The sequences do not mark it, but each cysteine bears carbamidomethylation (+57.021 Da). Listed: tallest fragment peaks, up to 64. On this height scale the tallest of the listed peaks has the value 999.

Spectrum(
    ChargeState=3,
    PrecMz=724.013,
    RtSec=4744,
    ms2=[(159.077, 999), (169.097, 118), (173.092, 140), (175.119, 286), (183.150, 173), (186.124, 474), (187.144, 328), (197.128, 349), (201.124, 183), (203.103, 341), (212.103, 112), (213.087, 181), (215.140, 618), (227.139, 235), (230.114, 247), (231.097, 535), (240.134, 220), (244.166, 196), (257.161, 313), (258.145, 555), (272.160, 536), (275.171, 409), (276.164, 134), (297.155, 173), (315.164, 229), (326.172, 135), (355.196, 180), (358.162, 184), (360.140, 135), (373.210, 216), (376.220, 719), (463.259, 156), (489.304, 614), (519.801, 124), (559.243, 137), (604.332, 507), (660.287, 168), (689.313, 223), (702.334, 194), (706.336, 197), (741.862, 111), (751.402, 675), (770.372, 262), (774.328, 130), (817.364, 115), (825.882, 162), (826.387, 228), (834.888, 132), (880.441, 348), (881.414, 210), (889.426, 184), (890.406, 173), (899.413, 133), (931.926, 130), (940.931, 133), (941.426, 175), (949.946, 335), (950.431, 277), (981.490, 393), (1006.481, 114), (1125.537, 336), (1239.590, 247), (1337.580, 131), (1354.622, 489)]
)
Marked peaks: 275.17: y2+, 376.22: y3+, 489.30: y4+, 604.33: y5+, 751.40: y6+, 880.44: y7+, 981.49: y8+, 1125.54: y10+, 1354.62: y12+, 741.86: y13++, 770.37: y14++, 834.89: y15++, 899.41: y16++, 949.95: y17++, 1006.48: y18++, 159.08: b2+, 272.16: b3+, 373.21: b4+, 257.16: y2-H2O+, 258.15: y2-NH3+, 1337.58: y12-NH3+, 825.88: y15-H2O++, 826.39: y15-NH3++, 890.41: y16-H2O++, 940.93: y17-H2O++, 941.43: y17-NH3++, 355.20: b4-H2O+, 244.17: a3+, 186.12: internal-GK, 187.14: internal-LT-CO, 197.13: internal-LT-H2O, 203.10: internal-TE-CO, 212.10: internal-TQ-H2O, 213.09: internal-TE-H2O, 215.14: internal-LT, 230.11: internal-TQ, 231.10: internal-TE, 360.14: internal-TEE
Suggested sequence: SALTEEGKNN[Deamidated]GSTEFDLTQK
ID confidence: 55%
Other candidates: SALTEEGKN[Deamidated]NGSTEFDLTQK (40%)
Localization is not certain.
Protein match: Large ribosomal subunit protein uL3 (rpl-3, P50880) | Protein positions: 290-309 | Taxon: Caenorhabditis elegans

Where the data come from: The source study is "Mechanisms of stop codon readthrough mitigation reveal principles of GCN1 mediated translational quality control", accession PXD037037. The study covers Caenorhabditis elegans and Homo sapiens. enzyme=trypsin. The fragmentation method was HCD, and the measurements were made on Q Exactive HF.